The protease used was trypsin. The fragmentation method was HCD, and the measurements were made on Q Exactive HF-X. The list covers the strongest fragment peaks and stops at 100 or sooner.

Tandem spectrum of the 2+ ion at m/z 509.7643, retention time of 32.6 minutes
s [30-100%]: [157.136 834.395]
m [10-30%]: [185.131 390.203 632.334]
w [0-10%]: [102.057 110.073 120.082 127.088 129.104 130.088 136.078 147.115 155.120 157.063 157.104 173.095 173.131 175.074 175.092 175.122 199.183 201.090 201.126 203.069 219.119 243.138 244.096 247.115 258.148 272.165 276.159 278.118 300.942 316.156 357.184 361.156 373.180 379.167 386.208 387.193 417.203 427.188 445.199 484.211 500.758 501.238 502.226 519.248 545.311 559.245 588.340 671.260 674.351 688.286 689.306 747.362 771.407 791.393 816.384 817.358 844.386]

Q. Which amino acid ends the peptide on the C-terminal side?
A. That is lysine (K).

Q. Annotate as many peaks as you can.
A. 147.115 is y1 +K, 276.159 is y2 +E, 390.203 is y3 +N, 519.248 is y4 +E, 632.334 is y5 +L, 747.362 is y6 +D, 834.395 is y7 +S, 185.131 is b2 +AI, 272.165 is b3 +S, 387.193 is b4 +D, 129.104 is y1-H2O, 130.088 is y1-NH3, 258.148 is y2-H2O, 373.180 is y3-NH3, 501.238 is y4-H2O, 502.226 is y4-NH3, 816.384 is y7-H2O, 157.136 is a2, 500.758 is parent-H2O++, 173.131 is int(IS-CO), 175.074 is int(SD-CO), 201.126 is int(IS), 203.069 is int(SD), 243.138 is int(LE), 244.096 is int(EN), 316.156 is int(ISD), 357.184 is int(LEN), 445.199 is int(SDLE), 102.057 is E immonium

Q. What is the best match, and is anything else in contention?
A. AISDLENEK (99%)

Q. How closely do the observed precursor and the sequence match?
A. m/z calculated: 509.7562. Resulting error: +15.9 ppm.

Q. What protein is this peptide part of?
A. GntR family transcriptional regulator (KII88_08210, A0AB35G1N4, Leuconostoc gelidum), residues 47 to 55 (other genes whose proteins hold it: 3).

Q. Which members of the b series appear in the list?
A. b2, b3 and b4.